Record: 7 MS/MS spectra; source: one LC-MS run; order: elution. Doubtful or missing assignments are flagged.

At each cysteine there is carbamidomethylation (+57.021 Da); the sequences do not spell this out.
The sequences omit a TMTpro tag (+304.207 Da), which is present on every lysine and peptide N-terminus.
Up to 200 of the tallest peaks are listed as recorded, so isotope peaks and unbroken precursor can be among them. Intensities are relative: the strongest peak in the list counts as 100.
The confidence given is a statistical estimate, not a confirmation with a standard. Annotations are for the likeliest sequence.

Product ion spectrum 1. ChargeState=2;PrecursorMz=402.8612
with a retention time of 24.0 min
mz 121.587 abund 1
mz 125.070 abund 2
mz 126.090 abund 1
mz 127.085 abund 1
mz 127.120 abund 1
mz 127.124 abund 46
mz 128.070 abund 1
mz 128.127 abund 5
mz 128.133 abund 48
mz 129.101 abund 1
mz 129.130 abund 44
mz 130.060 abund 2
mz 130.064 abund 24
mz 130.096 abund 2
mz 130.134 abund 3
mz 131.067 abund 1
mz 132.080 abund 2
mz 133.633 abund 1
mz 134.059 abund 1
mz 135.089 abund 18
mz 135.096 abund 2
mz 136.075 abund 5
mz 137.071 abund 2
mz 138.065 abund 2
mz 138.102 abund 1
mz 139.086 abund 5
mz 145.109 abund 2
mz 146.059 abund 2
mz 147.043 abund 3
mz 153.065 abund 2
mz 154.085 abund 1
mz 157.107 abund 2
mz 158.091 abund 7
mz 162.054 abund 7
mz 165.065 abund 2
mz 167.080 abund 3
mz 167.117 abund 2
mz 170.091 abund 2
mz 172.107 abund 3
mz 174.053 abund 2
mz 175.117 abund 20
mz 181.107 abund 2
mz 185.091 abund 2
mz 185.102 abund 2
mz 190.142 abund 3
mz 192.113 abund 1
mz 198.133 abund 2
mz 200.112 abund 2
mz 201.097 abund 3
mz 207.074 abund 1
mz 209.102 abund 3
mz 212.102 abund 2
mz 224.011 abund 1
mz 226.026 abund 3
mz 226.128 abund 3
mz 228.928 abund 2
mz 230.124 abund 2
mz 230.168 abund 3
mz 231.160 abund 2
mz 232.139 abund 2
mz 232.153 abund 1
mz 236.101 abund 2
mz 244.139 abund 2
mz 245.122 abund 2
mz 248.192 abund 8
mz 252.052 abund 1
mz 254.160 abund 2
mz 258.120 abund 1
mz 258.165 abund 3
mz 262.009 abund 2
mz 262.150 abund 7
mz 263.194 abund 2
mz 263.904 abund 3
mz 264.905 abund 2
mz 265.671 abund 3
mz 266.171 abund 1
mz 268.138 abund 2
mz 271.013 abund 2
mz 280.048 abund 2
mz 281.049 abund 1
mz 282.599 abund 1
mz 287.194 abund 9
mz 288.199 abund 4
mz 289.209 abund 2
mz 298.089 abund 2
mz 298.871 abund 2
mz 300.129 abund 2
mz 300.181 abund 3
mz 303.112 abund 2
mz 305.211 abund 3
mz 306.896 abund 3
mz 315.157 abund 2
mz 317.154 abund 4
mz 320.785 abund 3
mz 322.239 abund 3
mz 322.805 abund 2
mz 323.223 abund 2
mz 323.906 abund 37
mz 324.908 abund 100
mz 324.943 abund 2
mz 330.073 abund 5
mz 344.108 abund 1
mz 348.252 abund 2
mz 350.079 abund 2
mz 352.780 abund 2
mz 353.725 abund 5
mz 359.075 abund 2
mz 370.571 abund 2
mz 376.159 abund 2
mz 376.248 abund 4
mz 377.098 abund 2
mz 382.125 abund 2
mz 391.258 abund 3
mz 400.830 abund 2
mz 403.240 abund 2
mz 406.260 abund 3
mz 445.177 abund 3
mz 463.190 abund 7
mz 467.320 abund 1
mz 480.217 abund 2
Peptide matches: unassigned
Neutral mass: 803.708 Da

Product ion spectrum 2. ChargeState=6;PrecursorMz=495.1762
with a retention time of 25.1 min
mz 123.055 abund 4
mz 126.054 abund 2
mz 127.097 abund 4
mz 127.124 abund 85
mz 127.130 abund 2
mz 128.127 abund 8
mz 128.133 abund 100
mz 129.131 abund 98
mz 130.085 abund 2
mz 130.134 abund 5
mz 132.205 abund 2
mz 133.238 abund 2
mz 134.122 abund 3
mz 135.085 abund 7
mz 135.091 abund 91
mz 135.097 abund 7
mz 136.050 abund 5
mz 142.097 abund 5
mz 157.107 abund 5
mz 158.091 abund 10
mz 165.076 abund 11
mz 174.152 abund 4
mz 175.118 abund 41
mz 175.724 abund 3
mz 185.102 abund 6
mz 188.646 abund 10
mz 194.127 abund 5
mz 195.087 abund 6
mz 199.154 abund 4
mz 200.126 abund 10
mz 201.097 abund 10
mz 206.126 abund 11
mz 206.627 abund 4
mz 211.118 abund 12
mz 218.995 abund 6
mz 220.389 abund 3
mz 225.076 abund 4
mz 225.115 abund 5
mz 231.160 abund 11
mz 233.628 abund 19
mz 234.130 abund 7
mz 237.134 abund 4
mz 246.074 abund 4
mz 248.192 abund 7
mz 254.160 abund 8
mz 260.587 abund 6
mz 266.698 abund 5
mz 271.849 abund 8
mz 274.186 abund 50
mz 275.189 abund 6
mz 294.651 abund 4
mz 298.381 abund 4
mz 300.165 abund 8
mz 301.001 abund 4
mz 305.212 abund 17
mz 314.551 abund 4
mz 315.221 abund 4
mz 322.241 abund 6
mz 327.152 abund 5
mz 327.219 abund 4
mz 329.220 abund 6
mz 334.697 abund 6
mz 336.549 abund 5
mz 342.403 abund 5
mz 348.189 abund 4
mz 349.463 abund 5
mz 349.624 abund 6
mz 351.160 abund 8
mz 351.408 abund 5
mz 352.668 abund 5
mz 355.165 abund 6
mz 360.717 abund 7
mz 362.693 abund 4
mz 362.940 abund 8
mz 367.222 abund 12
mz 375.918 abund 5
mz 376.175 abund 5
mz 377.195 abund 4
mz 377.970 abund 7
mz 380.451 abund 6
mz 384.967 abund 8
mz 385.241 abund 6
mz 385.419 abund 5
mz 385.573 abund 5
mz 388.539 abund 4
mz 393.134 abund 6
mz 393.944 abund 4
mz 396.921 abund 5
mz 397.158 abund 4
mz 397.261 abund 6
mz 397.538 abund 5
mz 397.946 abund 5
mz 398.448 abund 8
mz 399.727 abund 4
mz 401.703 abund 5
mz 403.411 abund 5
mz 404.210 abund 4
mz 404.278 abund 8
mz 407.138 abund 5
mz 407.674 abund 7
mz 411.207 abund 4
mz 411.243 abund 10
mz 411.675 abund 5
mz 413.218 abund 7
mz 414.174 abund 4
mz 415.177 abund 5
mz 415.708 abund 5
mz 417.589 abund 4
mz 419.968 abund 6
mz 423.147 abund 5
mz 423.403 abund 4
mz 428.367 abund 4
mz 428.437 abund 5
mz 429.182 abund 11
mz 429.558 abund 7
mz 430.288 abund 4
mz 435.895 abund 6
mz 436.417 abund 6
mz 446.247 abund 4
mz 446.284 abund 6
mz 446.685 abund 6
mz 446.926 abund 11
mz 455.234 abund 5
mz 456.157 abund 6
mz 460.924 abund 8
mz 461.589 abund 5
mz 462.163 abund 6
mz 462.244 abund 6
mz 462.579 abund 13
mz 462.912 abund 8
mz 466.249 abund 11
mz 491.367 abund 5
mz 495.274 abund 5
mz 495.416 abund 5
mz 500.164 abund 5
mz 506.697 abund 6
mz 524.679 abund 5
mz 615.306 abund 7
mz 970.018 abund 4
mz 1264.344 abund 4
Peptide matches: no peptide assigned
Neutral mass: 2965.014 Da

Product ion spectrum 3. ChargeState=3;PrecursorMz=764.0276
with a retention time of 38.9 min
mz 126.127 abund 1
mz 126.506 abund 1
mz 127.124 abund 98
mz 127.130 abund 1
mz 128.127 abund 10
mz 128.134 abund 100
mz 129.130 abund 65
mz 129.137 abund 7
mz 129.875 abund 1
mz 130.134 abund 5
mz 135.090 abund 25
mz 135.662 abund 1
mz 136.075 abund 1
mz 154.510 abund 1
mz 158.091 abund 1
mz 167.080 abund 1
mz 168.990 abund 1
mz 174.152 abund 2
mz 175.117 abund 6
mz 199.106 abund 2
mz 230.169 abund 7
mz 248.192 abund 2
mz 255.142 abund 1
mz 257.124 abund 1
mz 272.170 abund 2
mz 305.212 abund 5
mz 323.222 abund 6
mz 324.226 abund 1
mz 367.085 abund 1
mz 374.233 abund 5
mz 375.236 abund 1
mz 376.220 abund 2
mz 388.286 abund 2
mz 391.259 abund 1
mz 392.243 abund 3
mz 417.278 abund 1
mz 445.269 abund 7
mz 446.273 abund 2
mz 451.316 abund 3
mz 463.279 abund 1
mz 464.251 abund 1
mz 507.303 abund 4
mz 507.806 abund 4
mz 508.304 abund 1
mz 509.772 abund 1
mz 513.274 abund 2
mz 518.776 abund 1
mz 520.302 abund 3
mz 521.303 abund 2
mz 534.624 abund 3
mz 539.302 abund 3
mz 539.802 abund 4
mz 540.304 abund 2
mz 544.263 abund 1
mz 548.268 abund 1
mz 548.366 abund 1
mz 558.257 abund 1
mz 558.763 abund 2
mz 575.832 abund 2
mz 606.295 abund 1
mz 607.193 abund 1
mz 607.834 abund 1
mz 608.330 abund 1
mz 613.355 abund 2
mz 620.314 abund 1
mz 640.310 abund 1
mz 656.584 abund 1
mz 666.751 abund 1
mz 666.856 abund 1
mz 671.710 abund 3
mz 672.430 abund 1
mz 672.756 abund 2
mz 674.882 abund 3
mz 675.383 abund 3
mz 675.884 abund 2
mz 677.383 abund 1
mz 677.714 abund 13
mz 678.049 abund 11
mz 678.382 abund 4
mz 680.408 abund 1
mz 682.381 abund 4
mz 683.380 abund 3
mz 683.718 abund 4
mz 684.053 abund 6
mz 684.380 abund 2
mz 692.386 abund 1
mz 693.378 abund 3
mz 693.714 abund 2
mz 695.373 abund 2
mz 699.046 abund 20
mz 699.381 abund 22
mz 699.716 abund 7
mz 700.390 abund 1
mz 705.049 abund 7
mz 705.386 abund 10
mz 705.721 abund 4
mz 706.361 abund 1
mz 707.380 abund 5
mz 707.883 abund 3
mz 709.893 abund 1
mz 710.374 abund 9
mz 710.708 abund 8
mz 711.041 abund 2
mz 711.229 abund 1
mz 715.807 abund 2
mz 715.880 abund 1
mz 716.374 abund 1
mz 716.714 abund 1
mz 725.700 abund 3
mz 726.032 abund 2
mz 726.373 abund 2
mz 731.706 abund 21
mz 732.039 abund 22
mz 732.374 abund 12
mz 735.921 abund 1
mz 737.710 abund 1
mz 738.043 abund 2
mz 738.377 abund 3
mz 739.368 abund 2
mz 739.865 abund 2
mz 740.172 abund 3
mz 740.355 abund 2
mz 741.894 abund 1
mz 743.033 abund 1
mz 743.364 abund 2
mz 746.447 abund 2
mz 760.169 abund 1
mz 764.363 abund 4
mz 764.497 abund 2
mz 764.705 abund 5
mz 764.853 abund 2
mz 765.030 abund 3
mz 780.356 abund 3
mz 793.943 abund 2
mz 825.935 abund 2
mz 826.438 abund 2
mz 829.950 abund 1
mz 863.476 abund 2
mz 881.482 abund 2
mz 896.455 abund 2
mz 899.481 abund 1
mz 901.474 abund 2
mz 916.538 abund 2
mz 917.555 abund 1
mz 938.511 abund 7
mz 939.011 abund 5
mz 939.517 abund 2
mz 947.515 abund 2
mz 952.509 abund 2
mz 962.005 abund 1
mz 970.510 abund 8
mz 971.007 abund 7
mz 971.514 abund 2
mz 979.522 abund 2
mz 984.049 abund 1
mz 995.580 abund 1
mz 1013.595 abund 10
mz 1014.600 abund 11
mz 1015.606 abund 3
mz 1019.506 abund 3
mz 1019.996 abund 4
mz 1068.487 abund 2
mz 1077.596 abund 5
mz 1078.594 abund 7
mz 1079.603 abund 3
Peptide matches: not identified
Neutral mass: 2289.061 Da

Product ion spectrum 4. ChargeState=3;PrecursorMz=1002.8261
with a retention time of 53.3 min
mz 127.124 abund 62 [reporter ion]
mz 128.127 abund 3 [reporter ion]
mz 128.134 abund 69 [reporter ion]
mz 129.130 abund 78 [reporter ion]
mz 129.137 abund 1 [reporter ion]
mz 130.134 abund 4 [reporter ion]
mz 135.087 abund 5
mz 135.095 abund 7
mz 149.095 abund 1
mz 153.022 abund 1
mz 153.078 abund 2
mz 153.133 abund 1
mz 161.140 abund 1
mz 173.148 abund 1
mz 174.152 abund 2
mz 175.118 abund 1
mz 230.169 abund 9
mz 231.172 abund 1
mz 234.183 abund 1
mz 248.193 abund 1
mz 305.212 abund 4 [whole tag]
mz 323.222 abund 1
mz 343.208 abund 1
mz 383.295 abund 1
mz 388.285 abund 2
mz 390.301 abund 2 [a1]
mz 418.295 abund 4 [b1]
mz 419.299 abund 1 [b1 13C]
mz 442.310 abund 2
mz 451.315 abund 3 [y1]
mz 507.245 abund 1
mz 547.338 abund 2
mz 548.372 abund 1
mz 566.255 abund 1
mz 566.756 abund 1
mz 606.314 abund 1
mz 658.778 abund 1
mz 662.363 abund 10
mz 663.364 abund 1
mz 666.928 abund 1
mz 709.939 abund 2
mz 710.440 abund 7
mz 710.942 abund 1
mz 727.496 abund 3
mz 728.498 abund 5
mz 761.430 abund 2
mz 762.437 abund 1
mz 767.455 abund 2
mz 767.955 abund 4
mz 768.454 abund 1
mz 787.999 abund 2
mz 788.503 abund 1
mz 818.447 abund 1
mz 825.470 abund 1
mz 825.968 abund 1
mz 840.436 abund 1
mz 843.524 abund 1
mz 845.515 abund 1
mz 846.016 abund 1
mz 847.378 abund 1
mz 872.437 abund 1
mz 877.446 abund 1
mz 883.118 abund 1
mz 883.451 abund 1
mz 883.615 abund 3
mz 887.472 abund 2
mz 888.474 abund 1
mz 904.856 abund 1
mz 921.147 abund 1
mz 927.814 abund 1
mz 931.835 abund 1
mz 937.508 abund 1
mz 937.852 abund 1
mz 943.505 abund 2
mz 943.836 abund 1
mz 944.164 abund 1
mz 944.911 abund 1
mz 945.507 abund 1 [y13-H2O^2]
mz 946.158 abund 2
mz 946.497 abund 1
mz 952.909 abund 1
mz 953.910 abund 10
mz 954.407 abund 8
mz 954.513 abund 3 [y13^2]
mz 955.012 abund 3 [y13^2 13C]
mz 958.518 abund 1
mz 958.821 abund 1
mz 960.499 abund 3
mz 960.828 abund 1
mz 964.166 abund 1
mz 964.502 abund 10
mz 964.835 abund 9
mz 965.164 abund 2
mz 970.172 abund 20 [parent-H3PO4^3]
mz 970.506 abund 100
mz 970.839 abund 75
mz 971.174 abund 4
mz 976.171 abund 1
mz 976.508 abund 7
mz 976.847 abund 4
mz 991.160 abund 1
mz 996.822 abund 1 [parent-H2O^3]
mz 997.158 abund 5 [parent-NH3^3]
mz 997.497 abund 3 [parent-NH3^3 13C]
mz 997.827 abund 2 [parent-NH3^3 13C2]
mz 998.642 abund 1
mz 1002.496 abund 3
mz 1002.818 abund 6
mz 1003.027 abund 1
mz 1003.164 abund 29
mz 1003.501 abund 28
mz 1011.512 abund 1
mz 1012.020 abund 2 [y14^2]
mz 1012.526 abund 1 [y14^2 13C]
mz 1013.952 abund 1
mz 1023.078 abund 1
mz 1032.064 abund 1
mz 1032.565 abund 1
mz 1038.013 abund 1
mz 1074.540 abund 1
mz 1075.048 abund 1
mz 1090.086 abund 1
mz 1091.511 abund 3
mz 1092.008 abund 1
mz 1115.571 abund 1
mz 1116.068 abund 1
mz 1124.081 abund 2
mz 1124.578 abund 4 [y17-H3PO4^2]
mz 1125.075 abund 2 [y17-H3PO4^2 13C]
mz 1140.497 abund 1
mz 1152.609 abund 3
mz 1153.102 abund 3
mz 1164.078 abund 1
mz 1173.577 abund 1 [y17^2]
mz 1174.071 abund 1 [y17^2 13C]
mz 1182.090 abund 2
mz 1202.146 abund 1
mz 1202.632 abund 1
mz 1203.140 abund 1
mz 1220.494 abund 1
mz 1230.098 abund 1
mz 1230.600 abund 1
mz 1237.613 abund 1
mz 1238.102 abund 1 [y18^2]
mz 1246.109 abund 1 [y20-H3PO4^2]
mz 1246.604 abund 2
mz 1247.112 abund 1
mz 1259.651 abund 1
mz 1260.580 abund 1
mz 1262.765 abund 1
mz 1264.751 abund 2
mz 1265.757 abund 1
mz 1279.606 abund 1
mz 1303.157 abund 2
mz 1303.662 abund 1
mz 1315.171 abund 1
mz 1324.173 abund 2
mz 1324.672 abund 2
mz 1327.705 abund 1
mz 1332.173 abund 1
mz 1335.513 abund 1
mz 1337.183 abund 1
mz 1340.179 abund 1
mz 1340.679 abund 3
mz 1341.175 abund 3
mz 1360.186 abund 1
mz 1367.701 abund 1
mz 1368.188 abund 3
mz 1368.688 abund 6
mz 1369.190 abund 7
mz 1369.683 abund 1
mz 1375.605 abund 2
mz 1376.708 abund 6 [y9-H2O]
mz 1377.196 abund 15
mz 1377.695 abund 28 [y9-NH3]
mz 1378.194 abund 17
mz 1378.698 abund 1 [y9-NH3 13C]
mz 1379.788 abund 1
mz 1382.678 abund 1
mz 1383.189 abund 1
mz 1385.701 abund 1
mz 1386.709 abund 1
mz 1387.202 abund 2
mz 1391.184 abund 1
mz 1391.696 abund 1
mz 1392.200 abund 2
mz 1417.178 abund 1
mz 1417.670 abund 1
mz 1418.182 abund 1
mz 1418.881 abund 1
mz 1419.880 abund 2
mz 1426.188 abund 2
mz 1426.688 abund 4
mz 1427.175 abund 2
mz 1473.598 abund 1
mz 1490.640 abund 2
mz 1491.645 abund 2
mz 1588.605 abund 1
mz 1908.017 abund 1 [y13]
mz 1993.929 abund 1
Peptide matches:
1. IGGES(+79.97)VGDLMIRNIQLNHS(+79.97)GK	0.25
2. other	0.75
Neutral mass: 3005.456 Da

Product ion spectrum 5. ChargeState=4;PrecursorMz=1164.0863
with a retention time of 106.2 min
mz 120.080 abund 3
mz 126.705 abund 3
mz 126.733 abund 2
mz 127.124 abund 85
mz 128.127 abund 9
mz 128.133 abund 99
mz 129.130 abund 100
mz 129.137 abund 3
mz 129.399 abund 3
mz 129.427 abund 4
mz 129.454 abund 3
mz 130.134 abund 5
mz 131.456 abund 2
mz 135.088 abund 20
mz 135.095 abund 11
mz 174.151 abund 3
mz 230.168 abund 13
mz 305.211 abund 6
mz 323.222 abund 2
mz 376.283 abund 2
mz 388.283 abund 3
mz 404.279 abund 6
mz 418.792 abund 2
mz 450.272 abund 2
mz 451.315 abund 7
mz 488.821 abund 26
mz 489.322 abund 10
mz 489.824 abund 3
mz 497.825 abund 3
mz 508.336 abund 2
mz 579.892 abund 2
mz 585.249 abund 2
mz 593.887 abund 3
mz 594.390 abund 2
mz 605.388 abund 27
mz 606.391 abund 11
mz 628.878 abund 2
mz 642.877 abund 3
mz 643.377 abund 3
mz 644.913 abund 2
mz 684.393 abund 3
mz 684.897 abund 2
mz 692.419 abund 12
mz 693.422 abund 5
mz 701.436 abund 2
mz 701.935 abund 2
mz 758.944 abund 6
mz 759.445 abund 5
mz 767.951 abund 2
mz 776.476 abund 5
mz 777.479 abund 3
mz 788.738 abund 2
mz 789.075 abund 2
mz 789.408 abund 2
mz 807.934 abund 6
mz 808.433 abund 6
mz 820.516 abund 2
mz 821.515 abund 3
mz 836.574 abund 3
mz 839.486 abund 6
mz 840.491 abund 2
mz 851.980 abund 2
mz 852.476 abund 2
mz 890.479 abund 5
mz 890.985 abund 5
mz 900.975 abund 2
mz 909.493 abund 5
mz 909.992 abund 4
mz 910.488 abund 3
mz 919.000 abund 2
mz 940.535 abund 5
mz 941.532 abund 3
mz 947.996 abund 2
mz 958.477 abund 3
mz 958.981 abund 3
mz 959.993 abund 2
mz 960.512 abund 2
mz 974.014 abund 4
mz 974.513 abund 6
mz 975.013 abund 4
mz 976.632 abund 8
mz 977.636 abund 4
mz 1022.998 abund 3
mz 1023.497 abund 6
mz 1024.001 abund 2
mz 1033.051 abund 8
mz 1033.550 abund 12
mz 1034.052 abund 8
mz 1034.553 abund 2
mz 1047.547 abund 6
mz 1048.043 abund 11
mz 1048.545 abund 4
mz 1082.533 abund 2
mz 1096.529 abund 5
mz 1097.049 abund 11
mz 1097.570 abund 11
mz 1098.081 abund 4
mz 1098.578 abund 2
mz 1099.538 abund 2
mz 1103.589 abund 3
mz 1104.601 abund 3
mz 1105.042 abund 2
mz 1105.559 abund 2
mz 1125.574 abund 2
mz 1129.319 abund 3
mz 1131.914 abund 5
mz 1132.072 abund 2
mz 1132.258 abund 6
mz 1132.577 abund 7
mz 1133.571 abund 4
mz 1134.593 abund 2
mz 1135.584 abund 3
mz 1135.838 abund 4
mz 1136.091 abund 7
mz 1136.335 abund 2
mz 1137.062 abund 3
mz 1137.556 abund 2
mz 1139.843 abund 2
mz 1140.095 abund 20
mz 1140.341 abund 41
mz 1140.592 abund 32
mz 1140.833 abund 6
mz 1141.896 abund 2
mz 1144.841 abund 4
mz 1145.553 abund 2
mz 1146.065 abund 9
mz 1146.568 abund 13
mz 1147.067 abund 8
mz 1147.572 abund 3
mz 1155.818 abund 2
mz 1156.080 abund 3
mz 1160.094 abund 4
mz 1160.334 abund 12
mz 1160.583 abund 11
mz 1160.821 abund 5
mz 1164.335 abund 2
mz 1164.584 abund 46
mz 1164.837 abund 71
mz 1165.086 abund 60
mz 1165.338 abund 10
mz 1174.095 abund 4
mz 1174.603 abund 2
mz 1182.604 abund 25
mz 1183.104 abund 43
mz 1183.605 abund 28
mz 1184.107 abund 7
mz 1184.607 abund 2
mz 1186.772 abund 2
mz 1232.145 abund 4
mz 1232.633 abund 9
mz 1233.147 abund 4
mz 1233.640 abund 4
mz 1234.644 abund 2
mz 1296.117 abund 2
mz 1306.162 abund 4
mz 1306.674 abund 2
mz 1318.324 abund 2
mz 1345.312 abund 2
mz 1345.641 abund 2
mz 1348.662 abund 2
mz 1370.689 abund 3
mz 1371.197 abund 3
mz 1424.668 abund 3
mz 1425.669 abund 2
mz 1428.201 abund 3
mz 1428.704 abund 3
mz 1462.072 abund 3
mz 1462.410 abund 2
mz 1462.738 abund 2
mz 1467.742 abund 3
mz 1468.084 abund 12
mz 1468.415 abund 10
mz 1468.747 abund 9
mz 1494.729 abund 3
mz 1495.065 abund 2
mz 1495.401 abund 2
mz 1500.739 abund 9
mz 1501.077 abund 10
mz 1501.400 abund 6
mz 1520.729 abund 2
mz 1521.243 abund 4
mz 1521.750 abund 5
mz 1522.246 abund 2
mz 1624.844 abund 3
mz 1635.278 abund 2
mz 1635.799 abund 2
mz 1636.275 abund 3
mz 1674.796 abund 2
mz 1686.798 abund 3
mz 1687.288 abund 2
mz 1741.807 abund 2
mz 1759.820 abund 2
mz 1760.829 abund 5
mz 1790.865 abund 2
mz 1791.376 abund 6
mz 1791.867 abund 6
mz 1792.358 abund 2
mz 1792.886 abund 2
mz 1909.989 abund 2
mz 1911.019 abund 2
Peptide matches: unidentified
Neutral mass: 4652.316 Da

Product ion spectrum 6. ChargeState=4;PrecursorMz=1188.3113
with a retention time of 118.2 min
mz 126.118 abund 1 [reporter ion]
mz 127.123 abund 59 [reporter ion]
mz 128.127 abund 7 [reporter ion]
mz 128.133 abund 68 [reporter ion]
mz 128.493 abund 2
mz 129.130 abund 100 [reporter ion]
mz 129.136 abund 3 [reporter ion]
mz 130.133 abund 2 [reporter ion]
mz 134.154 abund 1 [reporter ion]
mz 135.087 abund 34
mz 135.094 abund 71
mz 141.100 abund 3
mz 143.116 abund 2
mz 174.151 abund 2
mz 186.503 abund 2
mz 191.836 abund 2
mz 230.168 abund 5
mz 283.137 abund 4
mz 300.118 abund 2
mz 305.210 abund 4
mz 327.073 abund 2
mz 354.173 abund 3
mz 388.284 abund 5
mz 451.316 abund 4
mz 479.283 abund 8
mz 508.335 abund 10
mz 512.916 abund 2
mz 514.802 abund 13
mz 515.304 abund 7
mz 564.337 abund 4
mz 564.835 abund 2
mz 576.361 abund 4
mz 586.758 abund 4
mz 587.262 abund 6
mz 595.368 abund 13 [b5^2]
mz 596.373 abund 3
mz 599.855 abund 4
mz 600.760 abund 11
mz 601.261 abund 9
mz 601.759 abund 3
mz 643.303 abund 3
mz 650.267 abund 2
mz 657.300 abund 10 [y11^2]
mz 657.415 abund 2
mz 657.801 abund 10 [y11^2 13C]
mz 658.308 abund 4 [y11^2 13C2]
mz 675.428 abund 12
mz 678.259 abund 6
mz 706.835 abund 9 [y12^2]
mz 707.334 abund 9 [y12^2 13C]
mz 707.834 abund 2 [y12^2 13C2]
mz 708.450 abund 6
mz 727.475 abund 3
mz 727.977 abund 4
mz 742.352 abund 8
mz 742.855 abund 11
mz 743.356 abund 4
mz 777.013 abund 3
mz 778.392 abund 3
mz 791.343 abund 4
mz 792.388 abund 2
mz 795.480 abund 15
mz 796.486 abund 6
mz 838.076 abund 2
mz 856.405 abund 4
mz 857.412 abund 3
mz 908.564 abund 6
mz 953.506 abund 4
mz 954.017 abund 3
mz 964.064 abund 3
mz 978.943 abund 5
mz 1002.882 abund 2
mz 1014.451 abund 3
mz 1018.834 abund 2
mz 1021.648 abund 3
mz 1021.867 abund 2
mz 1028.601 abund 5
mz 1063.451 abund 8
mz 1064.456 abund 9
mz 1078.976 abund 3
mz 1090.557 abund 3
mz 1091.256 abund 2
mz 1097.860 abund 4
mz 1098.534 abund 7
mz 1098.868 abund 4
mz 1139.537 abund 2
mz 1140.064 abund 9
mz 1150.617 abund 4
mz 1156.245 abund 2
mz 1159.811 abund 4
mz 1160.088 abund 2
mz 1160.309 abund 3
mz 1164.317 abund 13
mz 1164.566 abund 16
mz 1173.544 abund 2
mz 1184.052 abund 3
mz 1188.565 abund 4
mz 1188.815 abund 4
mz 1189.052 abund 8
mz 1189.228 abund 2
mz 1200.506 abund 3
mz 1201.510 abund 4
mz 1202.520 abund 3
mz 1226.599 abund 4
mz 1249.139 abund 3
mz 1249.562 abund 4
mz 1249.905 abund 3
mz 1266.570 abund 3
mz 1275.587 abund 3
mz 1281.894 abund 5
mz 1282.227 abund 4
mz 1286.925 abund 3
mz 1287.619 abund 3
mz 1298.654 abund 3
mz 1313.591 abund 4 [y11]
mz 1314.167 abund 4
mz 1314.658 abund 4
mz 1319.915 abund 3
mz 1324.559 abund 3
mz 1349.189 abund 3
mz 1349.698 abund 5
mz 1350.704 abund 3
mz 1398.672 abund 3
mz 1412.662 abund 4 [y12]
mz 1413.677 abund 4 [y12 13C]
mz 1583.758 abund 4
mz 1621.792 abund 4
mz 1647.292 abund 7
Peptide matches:
1. HKVSEQRPGT(+79.97)PGPPPPEGAQGDGCRGVAFNVMFS(+79.97)APHI	0.40
2. HKVS(+79.97)EQRPGTPGPPPPEGAQGDGCRGVAFNVMFS(+79.97)APHI	0.10
3. other	0.50
The fragments leave the site open.
Neutral mass: 4749.216 Da

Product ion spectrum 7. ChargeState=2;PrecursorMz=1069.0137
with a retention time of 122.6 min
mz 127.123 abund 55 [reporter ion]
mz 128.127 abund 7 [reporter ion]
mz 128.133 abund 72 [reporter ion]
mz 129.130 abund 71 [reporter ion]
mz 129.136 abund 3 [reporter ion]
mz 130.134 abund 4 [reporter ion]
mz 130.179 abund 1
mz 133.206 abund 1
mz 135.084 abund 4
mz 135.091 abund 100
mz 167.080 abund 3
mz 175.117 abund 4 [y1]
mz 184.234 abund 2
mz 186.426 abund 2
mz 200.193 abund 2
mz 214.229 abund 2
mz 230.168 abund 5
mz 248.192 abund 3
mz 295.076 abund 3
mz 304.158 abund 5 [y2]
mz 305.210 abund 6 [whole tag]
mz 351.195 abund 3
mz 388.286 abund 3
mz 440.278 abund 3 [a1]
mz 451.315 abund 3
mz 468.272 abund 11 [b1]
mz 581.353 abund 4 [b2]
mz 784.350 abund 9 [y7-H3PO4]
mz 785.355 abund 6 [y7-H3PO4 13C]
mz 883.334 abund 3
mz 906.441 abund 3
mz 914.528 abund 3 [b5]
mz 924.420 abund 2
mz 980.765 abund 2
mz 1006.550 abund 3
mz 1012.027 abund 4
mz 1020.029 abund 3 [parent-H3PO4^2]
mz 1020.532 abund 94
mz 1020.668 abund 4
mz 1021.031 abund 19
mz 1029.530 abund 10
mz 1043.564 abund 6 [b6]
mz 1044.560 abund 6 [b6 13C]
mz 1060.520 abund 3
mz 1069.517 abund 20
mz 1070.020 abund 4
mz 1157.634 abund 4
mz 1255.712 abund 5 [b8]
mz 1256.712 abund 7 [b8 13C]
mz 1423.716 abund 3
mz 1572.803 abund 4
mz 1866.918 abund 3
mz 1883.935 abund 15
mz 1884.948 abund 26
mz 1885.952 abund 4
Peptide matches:
1. YLGYLEIVPNS(+79.97)AEER	0.85
2. other	0.15
PTMs: phosphorylation on S11
Precursor error: -15.7 ppm
Matched intensity: 44%
Neutral mass: 2136.013 Da

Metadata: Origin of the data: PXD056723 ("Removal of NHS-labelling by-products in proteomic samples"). Organisms in this study: Homo sapiens and Bos taurus. Recorded for this sample: strain: Expi293; material: cell line tryptic peptides; treatment: pooled quench conditions; extract: phosphopeptide enriched (Zr IMAC); pooled channels: Tris, hydroxylamine, methylamine quench. Digested with trypsin. Measured on Orbitrap Ascend (HCD).